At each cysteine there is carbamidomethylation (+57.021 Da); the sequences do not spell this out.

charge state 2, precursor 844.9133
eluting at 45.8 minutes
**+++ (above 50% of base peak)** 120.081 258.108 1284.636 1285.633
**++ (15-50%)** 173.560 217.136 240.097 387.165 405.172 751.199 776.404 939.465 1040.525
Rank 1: QEFPFTYSQTLAEK
Match confidence: 90%
Other contenders: nothing close
Mods: none
Theoretical neutral mass: 1687.8094 Da
Mass error: +1.6 ppm
Bond coverage: 5 of 13
Precursor neutral mass: 1687.812 Da
Peak identities:
y11+i	1285.633
y11	1284.636
imm(F)	120.081
b2	258.108
b3	405.172
y9	1040.525
b2-H2O	240.097
y8	939.465
y7	776.404
b3-H2O	387.165

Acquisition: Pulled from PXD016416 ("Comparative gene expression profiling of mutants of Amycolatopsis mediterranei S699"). Source organism: Amycolatopsis mediterranei S699. Experimental condition: material: cells. Proteins were cut into peptides with trypsin. The experiment used Q Exactive as its mass spectrometer.